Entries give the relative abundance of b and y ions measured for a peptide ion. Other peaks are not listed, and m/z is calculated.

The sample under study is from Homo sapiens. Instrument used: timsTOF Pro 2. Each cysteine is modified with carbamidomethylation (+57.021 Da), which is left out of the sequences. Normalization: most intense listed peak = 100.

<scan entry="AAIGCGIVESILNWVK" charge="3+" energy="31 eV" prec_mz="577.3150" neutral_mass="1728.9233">
<mass>330.197 432.261 473.218 530.239 544.311 546.303 643.323 659.388 742.392 772.472 859.504 871.434 988.546 1087.615 1184.634 1257.720</mass>
<rel>54 54 75 94 44 14 19 86 47 36 74 47 31 100 27 51</rel>
<label>"y5²⁺" "y3" "b5" "b6" "y9²⁺" "y4" "b7" "y5" "b8" "y6" "y7" "b9" "y8" "y9" "b12" "y11"</label>
</scan>

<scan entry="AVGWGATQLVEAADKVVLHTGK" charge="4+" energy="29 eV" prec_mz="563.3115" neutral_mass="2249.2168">
<mass>305.182 414.214 442.241 471.235 542.272 555.325 569.833 634.354 643.320 654.393 683.888 740.430 753.462 771.378 804.459 854.983 881.557 884.462 890.502 919.013 996.584 1067.621 1138.658 1267.700 1479.853</mass>
<rel>40 25 37 37 46 28 81 100 28 30 49 47 25 21 19 33 21 16 30 65 25 26 12 32 15</rel>
<label>"y3" "b4" "y4" "b5" "b6" "y5" "y11²⁺" "y12²⁺" "b7" "y6" "y13²⁺" "y14²⁺" "y7" "b8" "y15²⁺" "y16²⁺" "y8" "b9" "y17²⁺" "y18²⁺" "y9" "y10" "y11" "y12" "y14"</label>
</scan>

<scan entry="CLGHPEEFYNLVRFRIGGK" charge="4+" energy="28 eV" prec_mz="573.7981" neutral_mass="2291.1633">
<mass>261.156 274.122 331.143 347.652 412.174 417.259 468.202 485.708 580.357 661.888 694.298 735.422 799.944 823.340 864.465 912.991 1133.472</mass>
<rel>17 25 16 62 24 34 63 35 51 43 19 24 100 25 37 80 6</rel>
<label>"y3" "b2" "b3" "b6²⁺" "b7²⁺" "y7²⁺" "b4" "b8²⁺" "y10²⁺" "y11²⁺" "b6" "y12²⁺" "y13²⁺" "b7" "y14²⁺" "y15²⁺" "b9"</label>
</scan>

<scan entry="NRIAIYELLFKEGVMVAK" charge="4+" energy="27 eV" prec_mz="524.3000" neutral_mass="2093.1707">
<mass>271.151 317.218 431.247 448.259 455.272 504.781 561.323 568.357 617.865 682.386 731.420 733.391 763.918 774.433 820.460 855.979 860.462 861.486 973.547 974.540 1008.555</mass>
<rel>34 44 54 29 79 42 100 41 45 44 82 33 49 31 50 51 49 46 25 16 42</rel>
<label>"b2" "y3" "y8²⁺" "y4" "b4" "y9²⁺" "y10²⁺" "b5" "y11²⁺" "y12²⁺" "b6" "y7" "y13²⁺" "b13²⁺" "y14²⁺" "y15²⁺" "b7" "y8" "b8" "b17²⁺" "y9"</label>
</scan>

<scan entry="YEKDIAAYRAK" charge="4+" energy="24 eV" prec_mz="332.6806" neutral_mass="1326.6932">
<mass>269.161 293.113 304.679 340.198 374.251 536.235 537.314 608.352 679.389</mass>
<rel>48 49 54 42 45 28 100 74 57</rel>
<label>"y4²⁺" "b2" "y5²⁺" "y6²⁺" "y3" "b4" "y4" "y5" "y6"</label>
</scan>

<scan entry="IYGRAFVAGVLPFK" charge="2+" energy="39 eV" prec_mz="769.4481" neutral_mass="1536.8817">
<mass>294.181 391.234 504.318 561.314 660.408 708.383 807.451 830.513 878.488 935.510 1034.578 1147.662 1244.715 1261.742 1391.783</mass>
<rel>62 100 32 32 24 39 31 31 29 22 44 77 26 11 17</rel>
<label>"y2" "y3" "y4" "b5" "y6" "b6" "b7" "y8" "b8" "b9" "b10" "b11" "b12" "y12" "b13"</label>
</scan>

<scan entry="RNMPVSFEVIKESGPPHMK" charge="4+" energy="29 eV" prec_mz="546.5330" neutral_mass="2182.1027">
<mass>250.126 271.151 377.189 402.192 505.758 512.265 598.313 609.318 611.834 666.339 685.345 715.877 749.890 787.903 793.406 832.413 836.430 882.414 891.466 961.456 1010.509 1123.593</mass>
<rel>80 51 48 48 85 46 54 35 58 42 43 80 84 69 56 48 53 100 57 23 89 49</rel>
<label>"b4²⁺" "b2" "y7²⁺" "b3" "y9²⁺" "y4" "b5" "y5" "y11²⁺" "y6" "b6" "b12²⁺" "y13²⁺" "b14²⁺" "y14²⁺" "b7" "b15²⁺" "y8" "y16²⁺" "b8" "y9" "y10"</label>
</scan>

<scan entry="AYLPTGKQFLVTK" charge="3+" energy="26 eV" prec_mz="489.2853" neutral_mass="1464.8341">
<mass>235.108 348.192 445.245 511.306 559.832 607.381 616.374 1021.604 1118.657</mass>
<rel>90 24 69 21 74 63 100 49 27</rel>
<label>"b2" "b3" "b4" "y9²⁺" "y10²⁺" "y5" "y11²⁺" "y9" "y10"</label>
</scan>

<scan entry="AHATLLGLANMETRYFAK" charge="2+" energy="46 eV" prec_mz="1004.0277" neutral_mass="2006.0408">
<mass>381.188 607.356 664.378 777.462 785.430 848.499 1045.514 1159.556 1230.594 1343.678 1400.699</mass>
<rel>71 96 64 76 57 35 59 74 100 44 61</rel>
<label>"b4" "b6" "b7" "b8" "y6" "b9" "y8" "y9" "y10" "y11" "y12"</label>
</scan>

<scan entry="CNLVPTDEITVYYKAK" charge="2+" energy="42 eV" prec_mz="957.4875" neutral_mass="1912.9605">
<mass>275.081 346.245 388.165 487.233 509.308 584.286 672.372 771.440 929.403 985.572 1042.487 1114.614 1229.641 1427.742</mass>
<rel>37 38 75 100 39 67 71 39 45 33 47 33 27 42</rel>
<label>"b2" "y3" "b3" "b4" "y4" "b5" "y5" "y6" "b8" "y8" "b9" "y9" "y10" "y12"</label>
</scan>

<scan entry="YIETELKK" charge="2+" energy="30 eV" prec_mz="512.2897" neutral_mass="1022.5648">
<mass>275.208 277.155 388.292 406.197 507.245 517.334 618.382 636.288 747.425 749.372 860.509</mass>
<rel>14 12 48 12 10 14 21 8 100 6 30</rel>
<label>"y2" "b2" "y3" "b3" "b4" "y4" "y5" "b5" "y6" "b6" "y7"</label>
</scan>